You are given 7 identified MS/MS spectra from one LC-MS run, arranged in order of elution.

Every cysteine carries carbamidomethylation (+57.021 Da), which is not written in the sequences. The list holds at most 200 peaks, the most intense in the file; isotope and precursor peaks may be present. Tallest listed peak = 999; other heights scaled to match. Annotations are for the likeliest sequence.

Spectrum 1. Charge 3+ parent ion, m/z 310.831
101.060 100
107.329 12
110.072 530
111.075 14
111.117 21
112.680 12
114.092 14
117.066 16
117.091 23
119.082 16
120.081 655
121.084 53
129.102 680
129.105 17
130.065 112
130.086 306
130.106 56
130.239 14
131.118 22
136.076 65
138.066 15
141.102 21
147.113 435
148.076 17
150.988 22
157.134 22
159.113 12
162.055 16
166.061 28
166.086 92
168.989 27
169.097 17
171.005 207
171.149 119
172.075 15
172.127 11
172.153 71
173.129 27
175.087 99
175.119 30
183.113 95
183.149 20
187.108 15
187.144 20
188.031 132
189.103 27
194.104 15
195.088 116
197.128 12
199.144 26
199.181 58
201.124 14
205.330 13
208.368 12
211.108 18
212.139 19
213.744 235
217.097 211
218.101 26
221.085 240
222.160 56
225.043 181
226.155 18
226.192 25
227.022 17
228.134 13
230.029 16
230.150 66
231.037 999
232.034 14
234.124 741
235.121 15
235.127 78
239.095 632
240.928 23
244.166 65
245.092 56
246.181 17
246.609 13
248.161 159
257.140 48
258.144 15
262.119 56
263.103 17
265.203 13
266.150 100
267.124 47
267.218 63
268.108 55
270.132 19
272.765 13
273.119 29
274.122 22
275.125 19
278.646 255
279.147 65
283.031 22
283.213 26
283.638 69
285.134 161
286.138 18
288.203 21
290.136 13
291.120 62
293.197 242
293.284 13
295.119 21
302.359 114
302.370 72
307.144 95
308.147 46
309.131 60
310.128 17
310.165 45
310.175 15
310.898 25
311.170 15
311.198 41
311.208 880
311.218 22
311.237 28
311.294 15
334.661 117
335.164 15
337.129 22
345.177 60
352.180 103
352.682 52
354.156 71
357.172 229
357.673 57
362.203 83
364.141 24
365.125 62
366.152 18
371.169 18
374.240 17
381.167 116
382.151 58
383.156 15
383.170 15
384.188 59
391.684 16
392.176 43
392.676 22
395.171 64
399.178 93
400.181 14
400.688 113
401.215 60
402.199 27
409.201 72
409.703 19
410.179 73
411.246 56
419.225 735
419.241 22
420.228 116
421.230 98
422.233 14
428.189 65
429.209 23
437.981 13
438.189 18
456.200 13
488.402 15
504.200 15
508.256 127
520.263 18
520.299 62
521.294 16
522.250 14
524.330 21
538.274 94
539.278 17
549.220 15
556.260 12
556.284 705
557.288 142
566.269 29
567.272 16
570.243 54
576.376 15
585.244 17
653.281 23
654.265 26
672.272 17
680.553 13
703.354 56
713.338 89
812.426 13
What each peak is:
- 147.113: y1+ +K
- 248.161: y2+ +T
- 362.203: y3+ +N
- 419.225: y4+ +G
- 556.284: y5+ +H
- 278.646: y5++
- 703.354: y6+ +F
- 352.180: y6++
- 235.121: y6+++
- 409.201: y7++ +N
- 228.134: b2+ +IN
- 129.102: y1-H2O+
- 130.086: y1-NH3+
- 230.150: y2-H2O+
- 345.177: y3-NH3+
- 401.215: y4-H2O+
- 402.199: y4-NH3+
- 538.274: y5-H2O+
- 270.132: y5-NH3++
- 400.688: y7-NH3++
- 211.108: b2-NH3+
- 273.119: GNT internal
- 309.131: HGN internal
- 399.178: NFH internal
- 410.179: HGNT internal
- 456.200: NFHG internal
- 110.072: H immonium
- 120.081: F immonium
- 111.075: H immonium M+1
- 121.084: F immonium M+1
- 279.147: y5++ M+1
- 352.682: y6++ M+1
- 400.181: NFH internal M+1
- 409.703: y7++ M+1
- 420.228: y4+ M+1
- 539.278: y5-H2O+ M+1
- 557.288: y5+ M+1
Leading candidate: INFHGNTK [99%]
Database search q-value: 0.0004; Order taken from the database: none

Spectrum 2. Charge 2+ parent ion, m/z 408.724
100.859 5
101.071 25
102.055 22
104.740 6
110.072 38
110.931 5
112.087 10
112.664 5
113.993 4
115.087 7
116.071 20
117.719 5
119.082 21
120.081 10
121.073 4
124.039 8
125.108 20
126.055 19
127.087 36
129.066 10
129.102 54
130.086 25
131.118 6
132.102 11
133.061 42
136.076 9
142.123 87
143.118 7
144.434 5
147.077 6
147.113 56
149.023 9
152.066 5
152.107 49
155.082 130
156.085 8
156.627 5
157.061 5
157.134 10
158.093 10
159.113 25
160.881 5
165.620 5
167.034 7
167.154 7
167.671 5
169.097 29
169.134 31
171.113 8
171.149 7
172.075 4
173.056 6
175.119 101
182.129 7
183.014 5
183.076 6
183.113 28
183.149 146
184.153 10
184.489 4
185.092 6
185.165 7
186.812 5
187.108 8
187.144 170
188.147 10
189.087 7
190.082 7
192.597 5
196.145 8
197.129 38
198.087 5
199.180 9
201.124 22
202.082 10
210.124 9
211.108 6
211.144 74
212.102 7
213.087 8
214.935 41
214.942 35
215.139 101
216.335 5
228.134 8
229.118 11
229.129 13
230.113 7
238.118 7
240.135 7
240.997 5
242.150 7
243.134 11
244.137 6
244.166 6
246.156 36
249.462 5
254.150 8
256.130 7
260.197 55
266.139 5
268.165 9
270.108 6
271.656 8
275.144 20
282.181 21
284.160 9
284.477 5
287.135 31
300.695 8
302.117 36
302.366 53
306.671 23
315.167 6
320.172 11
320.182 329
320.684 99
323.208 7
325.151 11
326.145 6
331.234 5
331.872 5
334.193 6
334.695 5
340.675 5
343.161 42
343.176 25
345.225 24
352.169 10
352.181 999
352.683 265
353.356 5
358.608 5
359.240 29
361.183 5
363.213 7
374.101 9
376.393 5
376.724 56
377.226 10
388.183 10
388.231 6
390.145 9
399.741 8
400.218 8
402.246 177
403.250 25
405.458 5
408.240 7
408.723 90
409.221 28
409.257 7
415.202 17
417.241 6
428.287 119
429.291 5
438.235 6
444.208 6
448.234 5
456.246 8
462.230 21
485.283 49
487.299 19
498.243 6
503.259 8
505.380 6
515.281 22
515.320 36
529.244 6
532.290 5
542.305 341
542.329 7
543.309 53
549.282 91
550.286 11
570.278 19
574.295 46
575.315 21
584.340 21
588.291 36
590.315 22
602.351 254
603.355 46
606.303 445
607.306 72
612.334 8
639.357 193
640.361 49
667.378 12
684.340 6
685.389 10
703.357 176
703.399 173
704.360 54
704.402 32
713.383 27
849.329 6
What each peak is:
- 175.119: y1+ +R
- 246.156: y2+ +A
- 345.225: y3+ +V
- 402.246: y4+ +G
- 549.282: y5+ +M[Oxidation]
- 275.144: y5++
- 606.303: y6+ +G
- 703.357: y7+ +P
- 352.181: y7++
- 211.144: b2+ +LP
- 268.165: b3+ +G
- 415.202: b4+ +M[Oxidation]
- 158.093: y1-NH3+
- 229.129: y2-NH3+
- 485.283: y5-CH4SO+
- 542.305: y6-CH4SO+
- 639.357: y7-CH4SO+
- 320.182: y7-CH4SO++
- 183.149: a2+
- 376.724: precursor-CH4SO++
- 408.723: precursor++
- 127.087: PG-CO internal
- 143.118: VA-CO internal
- 155.082: PG internal
- 171.113: VA internal
- 228.134: GVA internal
- 302.117: PGM[Oxidation] internal
- 529.244: PGM[Oxidation]GVA internal
- 112.087: R-NH3 immonium
- 156.085: PG internal M+1
- 184.153: a2+ M+1
- 320.684: y7-CH4SO++ M+1
- 352.683: y7++ M+1
- 377.226: precursor-CH4SO++ M+1
- 403.250: y4+ M+1
- 409.221: precursor++ M+1
- 543.309: y6-CH4SO+ M+1
- 550.286: y5+ M+1
- 607.306: y6+ M+1
- 640.361: y7-CH4SO+ M+1
- 704.360: y7+ M+1
Leading candidate: LPGM[Oxidation]GVAR [99%]
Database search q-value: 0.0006; Order taken from the database: none

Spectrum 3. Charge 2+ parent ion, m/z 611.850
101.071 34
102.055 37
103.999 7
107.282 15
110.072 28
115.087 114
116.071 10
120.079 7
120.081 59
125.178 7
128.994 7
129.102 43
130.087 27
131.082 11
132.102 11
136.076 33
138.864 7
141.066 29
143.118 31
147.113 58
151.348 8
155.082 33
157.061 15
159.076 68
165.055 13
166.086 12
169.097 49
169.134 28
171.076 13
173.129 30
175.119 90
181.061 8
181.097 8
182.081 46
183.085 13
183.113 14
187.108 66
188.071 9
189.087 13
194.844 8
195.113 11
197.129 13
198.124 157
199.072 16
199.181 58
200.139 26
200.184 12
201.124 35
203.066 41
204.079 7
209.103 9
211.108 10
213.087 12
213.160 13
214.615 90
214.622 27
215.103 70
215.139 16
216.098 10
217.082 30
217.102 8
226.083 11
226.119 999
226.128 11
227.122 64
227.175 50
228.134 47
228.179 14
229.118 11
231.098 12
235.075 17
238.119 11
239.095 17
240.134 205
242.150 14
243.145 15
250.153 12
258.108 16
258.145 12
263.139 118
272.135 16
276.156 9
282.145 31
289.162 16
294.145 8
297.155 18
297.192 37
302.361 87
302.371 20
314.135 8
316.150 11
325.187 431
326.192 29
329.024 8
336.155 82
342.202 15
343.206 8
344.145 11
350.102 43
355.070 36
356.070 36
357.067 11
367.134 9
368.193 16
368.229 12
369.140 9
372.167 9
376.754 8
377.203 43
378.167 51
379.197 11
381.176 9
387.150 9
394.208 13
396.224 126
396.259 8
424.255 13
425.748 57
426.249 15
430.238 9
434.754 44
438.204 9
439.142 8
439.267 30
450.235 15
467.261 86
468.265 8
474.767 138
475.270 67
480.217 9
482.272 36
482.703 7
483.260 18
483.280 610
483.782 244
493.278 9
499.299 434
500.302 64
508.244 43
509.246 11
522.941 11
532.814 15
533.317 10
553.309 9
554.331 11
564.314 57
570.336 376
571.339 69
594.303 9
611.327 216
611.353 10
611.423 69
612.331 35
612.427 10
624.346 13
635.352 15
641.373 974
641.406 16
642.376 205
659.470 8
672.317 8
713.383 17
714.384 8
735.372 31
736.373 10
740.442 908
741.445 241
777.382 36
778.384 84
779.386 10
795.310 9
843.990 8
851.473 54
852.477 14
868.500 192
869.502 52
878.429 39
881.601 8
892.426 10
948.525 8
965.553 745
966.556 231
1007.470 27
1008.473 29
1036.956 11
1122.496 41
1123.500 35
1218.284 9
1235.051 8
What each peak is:
- 175.119: y1+ +R
- 289.162: y2+ +N
- 499.299: y4+ +PI
- 570.336: y5+ +A
- 641.373: y6+ +A
- 740.442: y7+ +V
- 868.500: y8+ +Q
- 434.754: y8++
- 965.553: y9+ +P
- 483.280: y9++
- 532.814: y10++ +V
- 159.076: b2+ +AS
- 258.145: b3+ +V
- 483.260: b5+ +PQ
- 272.135: y2-NH3+
- 482.272: y4-NH3+
- 553.309: y5-NH3+
- 624.346: y6-NH3+
- 851.473: y8-NH3+
- 948.525: y9-NH3+
- 474.767: y9-NH3++
- 141.066: b2-H2O+
- 240.134: b3-H2O+
- 564.314: b6-H2O+
- 635.352: b7-H2O+
- 131.082: a2+
- 169.097: AP internal
- 169.134: VP-CO internal
- 187.108: SV internal
- 197.129: VP internal
- 198.124: PQ-CO internal
- 200.139: QV-CO internal
- 226.119: PQ internal
- 228.134: QV internal
- 242.150: VAA internal
- 325.187: VPQ internal
- 396.224: PQVA internal
- 424.255: VPQV internal
- 467.261: PQVAA internal
- 101.071: Q immonium
- 227.122: PQ internal M+1
- 326.192: VPQ internal M+1
- 468.265: PQVAA internal M+1
- 475.270: y9-NH3++ M+1
- 483.782: y9++ M+1
- 500.302: y4+ M+1
- 533.317: y10++ M+1
- 571.339: y5+ M+1
- 642.376: y6+ M+1
- 741.445: y7+ M+1
- 852.477: y8-NH3+ M+1
- 869.502: y8+ M+1
- 966.556: y9+ M+1
Leading candidate: ASVPQVAAPINR [99%]
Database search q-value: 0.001; Order taken from the database: A1-S2, P9-I10

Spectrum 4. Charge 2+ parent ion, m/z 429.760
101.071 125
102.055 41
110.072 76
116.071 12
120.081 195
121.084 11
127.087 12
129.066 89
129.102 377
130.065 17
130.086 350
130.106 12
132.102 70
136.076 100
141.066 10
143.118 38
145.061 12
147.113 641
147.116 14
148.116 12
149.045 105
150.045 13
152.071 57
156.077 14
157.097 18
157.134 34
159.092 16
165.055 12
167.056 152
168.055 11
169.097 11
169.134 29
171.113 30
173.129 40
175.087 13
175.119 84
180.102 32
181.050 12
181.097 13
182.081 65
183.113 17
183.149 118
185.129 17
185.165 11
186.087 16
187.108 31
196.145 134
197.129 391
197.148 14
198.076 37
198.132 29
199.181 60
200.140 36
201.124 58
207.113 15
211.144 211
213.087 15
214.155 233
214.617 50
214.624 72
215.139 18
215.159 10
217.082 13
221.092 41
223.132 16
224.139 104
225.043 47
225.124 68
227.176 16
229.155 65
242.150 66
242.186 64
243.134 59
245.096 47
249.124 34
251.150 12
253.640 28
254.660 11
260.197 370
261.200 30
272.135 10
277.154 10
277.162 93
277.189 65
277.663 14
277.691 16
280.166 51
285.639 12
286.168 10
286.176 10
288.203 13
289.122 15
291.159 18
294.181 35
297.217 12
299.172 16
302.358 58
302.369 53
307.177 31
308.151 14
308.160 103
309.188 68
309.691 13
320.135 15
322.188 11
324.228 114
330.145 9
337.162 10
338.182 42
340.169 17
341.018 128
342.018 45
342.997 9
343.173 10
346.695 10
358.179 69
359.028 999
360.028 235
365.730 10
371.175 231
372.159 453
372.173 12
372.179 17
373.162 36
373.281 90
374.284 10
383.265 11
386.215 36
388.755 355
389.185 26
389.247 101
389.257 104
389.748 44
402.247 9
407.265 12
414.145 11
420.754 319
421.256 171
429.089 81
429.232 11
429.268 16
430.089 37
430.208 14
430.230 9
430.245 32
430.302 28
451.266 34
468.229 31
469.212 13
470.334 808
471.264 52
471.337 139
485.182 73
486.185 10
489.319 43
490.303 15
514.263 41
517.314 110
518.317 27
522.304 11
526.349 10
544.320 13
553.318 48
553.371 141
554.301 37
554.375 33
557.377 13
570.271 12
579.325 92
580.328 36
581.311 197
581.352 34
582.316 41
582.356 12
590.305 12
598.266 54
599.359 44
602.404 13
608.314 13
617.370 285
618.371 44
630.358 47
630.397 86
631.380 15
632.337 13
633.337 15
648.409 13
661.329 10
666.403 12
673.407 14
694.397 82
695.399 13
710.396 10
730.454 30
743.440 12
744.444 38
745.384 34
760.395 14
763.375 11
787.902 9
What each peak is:
- 147.113: y1+ +K
- 260.197: y2+ +L
- 373.281: y3+ +L
- 470.334: y4+ +P
- 617.370: y5+ +M[Oxidation]
- 309.188: y5++
- 730.454: y6+ +I
- 365.730: y6++
- 242.150: b2+ +QI
- 389.185: b3+ +M[Oxidation]
- 129.102: y1-H2O+
- 130.086: y1-NH3+
- 242.186: y2-H2O+
- 553.371: y5-CH4SO+
- 277.189: y5-CH4SO++
- 224.139: b2-H2O+
- 225.124: b2-NH3+
- 371.175: b3-H2O+
- 372.159: b3-NH3+
- 468.229: b4-H2O+
- 469.212: b4-NH3+
- 581.311: b5-H2O+
- 648.409: b6-CH4SO+
- 694.397: b6-H2O+
- 101.071: a1+
- 214.155: a2+
- 420.754: precursor-H2O++
- 183.149: PL-CO internal
- 199.181: LL-CO internal
- 211.144: PL internal
- 227.176: LL internal
- 245.096: M[Oxidation]P internal
- 324.228: PLL internal
- 358.179: IM[Oxidation]P internal
- 471.264: IM[Oxidation]PL internal
- 130.106: y1-H2O+ M+1
- 148.116: y1+ M+1
- 261.200: y2+ M+1
- 277.691: y5-CH4SO++ M+1
- 309.691: y5++ M+1
- 372.179: b3-H2O+ M+1
- 373.162: b3-NH3+ M+1
- 374.284: y3+ M+1
- 421.256: precursor-H2O++ M+1
- 471.337: y4+ M+1
- 554.375: y5-CH4SO+ M+1
- 582.316: b5-H2O+ M+1
- 618.371: y5+ M+1
- 695.399: b6-H2O+ M+1
Leading candidate: QIM[Oxidation]PLLK [99%]
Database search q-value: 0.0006; Order taken from the database: none

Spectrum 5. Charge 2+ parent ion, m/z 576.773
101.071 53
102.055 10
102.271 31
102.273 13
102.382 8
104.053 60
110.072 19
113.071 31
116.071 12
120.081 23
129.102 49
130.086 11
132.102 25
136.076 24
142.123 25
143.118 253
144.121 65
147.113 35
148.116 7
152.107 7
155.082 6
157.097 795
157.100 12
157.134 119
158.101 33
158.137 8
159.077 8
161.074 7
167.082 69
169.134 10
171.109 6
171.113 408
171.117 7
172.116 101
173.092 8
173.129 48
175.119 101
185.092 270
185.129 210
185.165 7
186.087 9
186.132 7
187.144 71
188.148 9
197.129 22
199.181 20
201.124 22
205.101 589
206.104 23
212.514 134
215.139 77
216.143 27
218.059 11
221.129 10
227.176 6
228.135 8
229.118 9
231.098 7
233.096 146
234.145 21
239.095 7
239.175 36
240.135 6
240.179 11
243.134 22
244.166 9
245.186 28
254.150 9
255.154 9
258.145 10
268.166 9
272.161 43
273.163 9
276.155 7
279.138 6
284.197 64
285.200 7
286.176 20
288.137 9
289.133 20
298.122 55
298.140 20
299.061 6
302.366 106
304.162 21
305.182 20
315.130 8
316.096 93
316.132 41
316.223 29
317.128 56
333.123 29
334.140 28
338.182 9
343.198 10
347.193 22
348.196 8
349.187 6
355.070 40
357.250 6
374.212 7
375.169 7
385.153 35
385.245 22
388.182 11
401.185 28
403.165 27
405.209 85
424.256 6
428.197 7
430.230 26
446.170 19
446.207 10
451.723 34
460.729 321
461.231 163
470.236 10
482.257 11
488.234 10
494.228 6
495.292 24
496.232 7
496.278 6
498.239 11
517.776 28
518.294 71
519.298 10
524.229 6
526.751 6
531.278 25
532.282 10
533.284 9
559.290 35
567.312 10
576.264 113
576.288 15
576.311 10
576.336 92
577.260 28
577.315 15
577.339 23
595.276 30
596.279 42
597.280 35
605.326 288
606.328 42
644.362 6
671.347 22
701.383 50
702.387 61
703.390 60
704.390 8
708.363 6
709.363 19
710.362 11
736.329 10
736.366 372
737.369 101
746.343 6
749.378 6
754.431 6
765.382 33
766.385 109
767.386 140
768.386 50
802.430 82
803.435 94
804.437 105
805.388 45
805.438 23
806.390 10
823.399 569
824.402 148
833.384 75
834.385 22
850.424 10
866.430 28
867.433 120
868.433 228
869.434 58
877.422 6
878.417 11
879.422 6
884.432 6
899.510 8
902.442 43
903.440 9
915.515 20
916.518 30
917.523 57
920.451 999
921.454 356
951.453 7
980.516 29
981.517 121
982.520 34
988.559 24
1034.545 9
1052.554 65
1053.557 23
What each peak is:
- 175.119: y1+ +R
- 304.162: y2+ +E
- 405.209: y3+ +T
- 518.294: y4+ +I
- 605.326: y5+ +S
- 736.366: y6+ +M
- 823.399: y7+ +S
- 920.451: y8+ +P
- 460.729: y8++
- 233.096: b2+ +TM
- 388.182: y3-NH3+
- 805.388: y7-H2O+
- 902.442: y8-H2O+
- 451.723: y8-H2O++
- 205.101: a2+
- 157.097: PS-CO internal
- 167.082: PS-H2O internal
- 173.129: SI-CO internal
- 185.092: PS internal
- 187.144: IT-CO internal
- 197.129: IT-H2O internal
- 201.124: SI internal
- 215.139: IT internal
- 231.098: TE internal
- 298.122: MPS-H2O internal
- 316.132: MPS internal
- 403.165: PSMS internal
- 102.055: E immonium
- 104.053: M immonium
- 158.101: PS-CO internal M+1
- 188.148: IT-CO internal M+1
- 206.104: a2+ M+1
- 216.143: IT internal M+1
- 461.231: y8++ M+1
- 519.298: y4+ M+1
- 606.328: y5+ M+1
- 737.369: y6+ M+1
- 806.390: y7-H2O+ M+1
- 824.402: y7+ M+1
- 903.440: y8-H2O+ M+1
- 921.454: y8+ M+1
Leading candidate: TMPSMSITER [99%]
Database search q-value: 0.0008; Order taken from the database: T1-M2
Probably co-isolated: VALTGLTM[Oxidation]AEK (2+, m/z 575.31): y1+ 147.113, b2+ 171.113, y2+ 276.155, b3+ 284.197, y3+ 347.193, b4+ 385.245, y4+ 494.228, y5+ 595.276, y6+ 708.363, y7+ 765.382, b8+ 803.435, y8+ 866.430

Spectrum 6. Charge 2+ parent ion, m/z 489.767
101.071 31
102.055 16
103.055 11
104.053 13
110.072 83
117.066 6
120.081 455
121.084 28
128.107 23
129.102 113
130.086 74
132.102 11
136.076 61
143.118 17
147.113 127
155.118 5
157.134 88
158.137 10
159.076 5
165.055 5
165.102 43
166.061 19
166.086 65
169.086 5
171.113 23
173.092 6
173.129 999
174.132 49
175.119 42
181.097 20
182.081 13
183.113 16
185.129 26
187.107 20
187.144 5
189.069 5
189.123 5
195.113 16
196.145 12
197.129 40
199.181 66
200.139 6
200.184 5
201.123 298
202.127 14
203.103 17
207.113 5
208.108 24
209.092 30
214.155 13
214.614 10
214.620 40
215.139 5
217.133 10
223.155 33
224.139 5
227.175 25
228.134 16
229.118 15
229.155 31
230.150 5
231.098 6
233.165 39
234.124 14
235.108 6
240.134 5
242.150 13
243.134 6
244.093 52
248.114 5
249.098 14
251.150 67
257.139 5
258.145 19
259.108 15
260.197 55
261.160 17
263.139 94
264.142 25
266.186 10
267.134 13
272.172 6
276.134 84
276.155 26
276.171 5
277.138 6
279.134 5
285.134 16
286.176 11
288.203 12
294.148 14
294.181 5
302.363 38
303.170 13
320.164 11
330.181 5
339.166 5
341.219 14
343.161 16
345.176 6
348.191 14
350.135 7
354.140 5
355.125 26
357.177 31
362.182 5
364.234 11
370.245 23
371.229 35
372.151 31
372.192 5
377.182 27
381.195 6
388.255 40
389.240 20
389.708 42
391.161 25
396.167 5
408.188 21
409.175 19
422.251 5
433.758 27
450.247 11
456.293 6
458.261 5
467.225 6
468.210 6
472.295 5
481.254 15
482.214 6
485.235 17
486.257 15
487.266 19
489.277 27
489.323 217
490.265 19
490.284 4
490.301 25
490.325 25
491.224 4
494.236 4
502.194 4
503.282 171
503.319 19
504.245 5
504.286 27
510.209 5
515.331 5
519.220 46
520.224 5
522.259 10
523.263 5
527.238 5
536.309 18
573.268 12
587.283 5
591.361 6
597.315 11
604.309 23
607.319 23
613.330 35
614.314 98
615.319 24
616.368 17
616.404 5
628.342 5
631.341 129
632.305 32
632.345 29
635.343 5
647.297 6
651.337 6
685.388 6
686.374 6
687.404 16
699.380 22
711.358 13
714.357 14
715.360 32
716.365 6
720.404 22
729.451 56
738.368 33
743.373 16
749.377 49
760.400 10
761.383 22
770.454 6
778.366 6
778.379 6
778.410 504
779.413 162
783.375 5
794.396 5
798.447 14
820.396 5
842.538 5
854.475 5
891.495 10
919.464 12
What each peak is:
- 147.113: y1+ +K
- 260.197: y2+ +L
- 388.255: y3+ +Q
- 503.282: y4+ +D
- 631.341: y5+ +Q
- 778.410: y6+ +F
- 389.708: y6++
- 891.495: y7+ +L
- 201.123: b2+ +SL
- 348.191: b3+ +F
- 129.102: y1-H2O+
- 130.086: y1-NH3+
- 370.245: y3-H2O+
- 371.229: y3-NH3+
- 486.257: y4-NH3+
- 613.330: y5-H2O+
- 614.314: y5-NH3+
- 760.400: y6-H2O+
- 761.383: y6-NH3+
- 381.195: y6-NH3++
- 183.113: b2-H2O+
- 330.181: b3-H2O+
- 573.268: b5-H2O+
- 173.129: a2+
- 481.254: precursor-NH3++
- 214.155: QL-CO internal
- 233.165: LF-CO internal
- 242.150: QL internal
- 244.093: QD internal
- 261.160: LF internal
- 276.134: FQ internal
- 357.177: DQL internal
- 372.151: QDQ internal
- 391.161: FQD internal
- 485.235: QDQL internal
- 504.245: LFQD internal
- 519.220: FQDQ internal
- 101.071: Q immonium
- 120.081: F immonium
- 121.084: F immonium M+1
- 174.132: a2+ M+1
- 202.127: b2+ M+1
- 277.138: FQ internal M+1
- 504.286: y4+ M+1
- 520.224: FQDQ internal M+1
- 615.319: y5-NH3+ M+1
- 632.345: y5+ M+1
- 779.413: y6+ M+1
Leading candidate: SLFQDQLK [99%]
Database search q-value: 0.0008; Order taken from the database: none

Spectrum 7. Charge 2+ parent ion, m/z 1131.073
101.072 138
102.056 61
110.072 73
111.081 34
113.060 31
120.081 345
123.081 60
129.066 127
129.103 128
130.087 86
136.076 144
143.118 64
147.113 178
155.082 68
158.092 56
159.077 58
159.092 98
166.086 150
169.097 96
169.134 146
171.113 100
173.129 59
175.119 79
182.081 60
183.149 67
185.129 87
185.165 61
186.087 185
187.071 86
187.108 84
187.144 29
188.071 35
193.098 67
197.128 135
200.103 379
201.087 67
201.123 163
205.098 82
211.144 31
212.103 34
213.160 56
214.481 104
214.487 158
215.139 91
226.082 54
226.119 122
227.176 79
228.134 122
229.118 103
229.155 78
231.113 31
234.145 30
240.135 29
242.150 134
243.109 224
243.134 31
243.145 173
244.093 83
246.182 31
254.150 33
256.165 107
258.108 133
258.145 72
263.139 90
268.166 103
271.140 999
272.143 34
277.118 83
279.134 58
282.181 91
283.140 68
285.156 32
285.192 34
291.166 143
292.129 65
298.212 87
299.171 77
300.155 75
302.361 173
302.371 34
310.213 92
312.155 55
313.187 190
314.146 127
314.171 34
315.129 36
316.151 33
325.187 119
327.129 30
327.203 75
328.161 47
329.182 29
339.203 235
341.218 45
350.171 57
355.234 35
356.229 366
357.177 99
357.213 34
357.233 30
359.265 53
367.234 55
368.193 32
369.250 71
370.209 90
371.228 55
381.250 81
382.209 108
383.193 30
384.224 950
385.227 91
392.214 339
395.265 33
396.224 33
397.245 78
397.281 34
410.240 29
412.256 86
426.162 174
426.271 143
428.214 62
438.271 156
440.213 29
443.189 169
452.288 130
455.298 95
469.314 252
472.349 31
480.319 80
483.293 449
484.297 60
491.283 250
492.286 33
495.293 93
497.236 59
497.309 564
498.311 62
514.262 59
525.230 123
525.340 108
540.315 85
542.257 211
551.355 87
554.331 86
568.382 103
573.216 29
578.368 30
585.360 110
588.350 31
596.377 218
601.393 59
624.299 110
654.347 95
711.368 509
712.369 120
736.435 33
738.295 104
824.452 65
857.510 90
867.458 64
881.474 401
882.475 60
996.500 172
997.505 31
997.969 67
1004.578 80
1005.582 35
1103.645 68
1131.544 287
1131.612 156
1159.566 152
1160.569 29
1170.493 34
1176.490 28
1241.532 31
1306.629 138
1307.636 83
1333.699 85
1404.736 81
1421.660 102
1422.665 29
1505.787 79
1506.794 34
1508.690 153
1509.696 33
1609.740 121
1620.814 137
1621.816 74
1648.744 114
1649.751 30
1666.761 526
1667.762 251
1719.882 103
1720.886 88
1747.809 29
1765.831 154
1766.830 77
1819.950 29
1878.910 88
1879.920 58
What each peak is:
- 147.113: y1+ +K
- 246.182: y2+ +V
- 359.265: y3+ +I
- 472.349: y4+ +L
- 601.393: y5+ +E
- 857.510: y8+ +ANA
- 1004.578: y9+ +F
- 1103.645: y10+ +V
- 1333.699: y12+ +DD
- 1404.736: y13+ +A
- 1505.787: y14+ +T
- 1620.814: y15+ +D
- 1719.882: y16+ +V
- 186.087: b2+ +NA
- 243.109: b3+ +G
- 314.146: b4+ +A
- 443.189: b5+ +E
- 542.257: b6+ +V
- 129.103: y1-H2O+
- 130.087: y1-NH3+
- 229.155: y2-NH3+
- 226.082: b3-NH3+
- 426.162: b5-NH3+
- 525.230: b6-NH3+
- 624.299: b7-NH3+
- 158.092: a2+
- 514.262: a6+
- 102.056: E immonium
- 120.081: F immonium
- 1005.582: y9+ M+1
- 1506.794: y14+ M+1
- 1621.816: y15+ M+1
- 1720.886: y16+ M+1
Leading candidate: NAGAEVVDTADDVFANAELIVK [99%]
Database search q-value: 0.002; Protein's organism: Legionella pneumophila; Order taken from the database: N1-A2, A15-A17

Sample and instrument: The sample was prepared from Legionella pneumophila. For digestion, trypsin was used. Acquired on Q Exactive with HCD.